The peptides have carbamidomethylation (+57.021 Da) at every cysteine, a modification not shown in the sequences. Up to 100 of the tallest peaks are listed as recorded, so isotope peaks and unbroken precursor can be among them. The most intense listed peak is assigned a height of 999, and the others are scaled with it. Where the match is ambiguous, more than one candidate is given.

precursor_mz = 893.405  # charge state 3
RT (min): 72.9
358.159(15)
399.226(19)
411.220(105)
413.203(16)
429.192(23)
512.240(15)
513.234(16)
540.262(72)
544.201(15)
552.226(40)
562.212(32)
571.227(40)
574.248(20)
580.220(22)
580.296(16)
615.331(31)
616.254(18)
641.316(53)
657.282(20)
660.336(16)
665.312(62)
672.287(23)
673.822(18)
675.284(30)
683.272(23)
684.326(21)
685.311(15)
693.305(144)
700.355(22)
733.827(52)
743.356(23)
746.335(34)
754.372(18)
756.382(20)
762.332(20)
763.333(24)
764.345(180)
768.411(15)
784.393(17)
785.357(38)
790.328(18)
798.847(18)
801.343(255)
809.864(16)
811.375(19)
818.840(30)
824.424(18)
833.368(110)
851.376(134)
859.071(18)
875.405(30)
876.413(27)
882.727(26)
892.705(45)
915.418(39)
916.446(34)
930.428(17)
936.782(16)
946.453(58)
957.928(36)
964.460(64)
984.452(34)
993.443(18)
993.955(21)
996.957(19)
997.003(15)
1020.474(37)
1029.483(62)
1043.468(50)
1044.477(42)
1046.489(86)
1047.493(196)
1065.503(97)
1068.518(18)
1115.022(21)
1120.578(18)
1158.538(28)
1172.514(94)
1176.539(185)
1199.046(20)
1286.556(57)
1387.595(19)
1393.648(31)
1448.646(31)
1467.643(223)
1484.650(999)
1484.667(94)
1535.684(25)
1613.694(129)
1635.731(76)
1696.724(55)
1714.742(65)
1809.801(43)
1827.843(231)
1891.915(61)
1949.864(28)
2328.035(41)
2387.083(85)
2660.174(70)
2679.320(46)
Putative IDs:
1. YTADELASLTEPTNEEICTEYTK 99%
Chemical formula: C114H176N26O46S; Theoretical neutral mass: 2677.1953 Da; Explained intensity: 71%; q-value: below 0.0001; Measured neutral mass: 2677.193 Da
Peaks accounted for:
411.220,y3+
540.262,y4+
641.316,y5+
801.343,y6+
1043.468,y8+
1172.514,y9+
1286.556,y10+
1387.595,y11+
1484.650,y12+
1613.694,y13+
1714.742,y14+
1827.843,y15+
957.928,y16++
993.443,y17++
580.220,b5+
693.305,b6+
764.345,b7+
851.376,b8+
964.460,b9+
1065.503,b10+
1635.731,b15+
513.234,y8-H2O++
685.311,y11-H2O++
1467.643,y12-NH3+
733.827,y12-H2O++
798.847,y13-NH3++
1696.724,y14-H2O+
1809.801,y15-H2O+
984.452,y17-H2O++
1199.046,y21-NH3++
562.212,b5-H2O+
675.284,b6-H2O+
746.335,b7-H2O+
833.368,b8-H2O+
946.453,b9-H2O+
1047.493,b10-H2O+
1176.539,b11-H2O+
552.226,a5+
665.312,a6+
358.159,int DEL
1044.477,y8+ 13C

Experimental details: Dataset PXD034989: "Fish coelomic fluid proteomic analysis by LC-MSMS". Proteins were proteolysed with trypsin. MS instrument: timsTOF Pro.